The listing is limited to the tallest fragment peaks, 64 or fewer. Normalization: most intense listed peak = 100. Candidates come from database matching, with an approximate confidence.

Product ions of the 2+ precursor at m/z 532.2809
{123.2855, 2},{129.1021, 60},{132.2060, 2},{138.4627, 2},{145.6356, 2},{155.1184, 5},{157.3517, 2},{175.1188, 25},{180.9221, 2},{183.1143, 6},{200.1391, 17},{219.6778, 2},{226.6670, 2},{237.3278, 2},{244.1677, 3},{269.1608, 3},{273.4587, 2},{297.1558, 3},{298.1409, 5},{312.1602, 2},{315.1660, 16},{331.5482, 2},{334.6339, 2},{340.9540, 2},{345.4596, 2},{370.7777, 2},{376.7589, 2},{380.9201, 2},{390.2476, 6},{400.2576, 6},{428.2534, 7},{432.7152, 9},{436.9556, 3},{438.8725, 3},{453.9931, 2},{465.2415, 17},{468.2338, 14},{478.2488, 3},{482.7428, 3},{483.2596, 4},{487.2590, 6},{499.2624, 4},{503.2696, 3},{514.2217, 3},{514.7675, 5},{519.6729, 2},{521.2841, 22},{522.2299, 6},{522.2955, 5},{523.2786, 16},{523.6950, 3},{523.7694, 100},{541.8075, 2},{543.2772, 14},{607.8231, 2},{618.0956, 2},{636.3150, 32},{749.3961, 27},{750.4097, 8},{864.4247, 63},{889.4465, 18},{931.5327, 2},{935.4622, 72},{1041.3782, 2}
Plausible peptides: {"KADIDMSKR": 0.99}
Theoretical neutral mass: 1062.5492 Da; Precursor mass error: -1.8 ppm; Bond coverage: 7 of 8; Order not shown by the fragments: S7-K8
Interpreted peaks:
175.1188: y1
183.1143: b2-NH3
200.1391: b2
297.1558: b3-H2O
298.1409: b3-NH3
315.1660: b3
390.2476: y3
400.2576: a4
428.2534: b4
432.7152: y7++
468.2338: y8++
521.2841: y4
523.2786: parent-H2O++
523.7694: parent-NH3++
543.2772: b5
636.3150: y5
749.3961: y6
864.4247: y7
889.4465: b8
935.4622: y8

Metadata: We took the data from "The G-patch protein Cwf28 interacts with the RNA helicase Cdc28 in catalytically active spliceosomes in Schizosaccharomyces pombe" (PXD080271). This sample is of Schizosaccharomyces pombe origin. Experimental condition: strain: h- cwf28-TAP::KanMX4; genotype: Cwf28 C-terminally TAP-tagged; material: tandem affinity purification eluate from cells; treatment: bait: Cwf28-TAP; medium: YE + 5S, 32 °C; extract: tandem affinity purification, tryptic digest. The protease used was trypsin. The instrument in this experiment was LTQ Orbitrap Elite; ions were fragmented by HCD.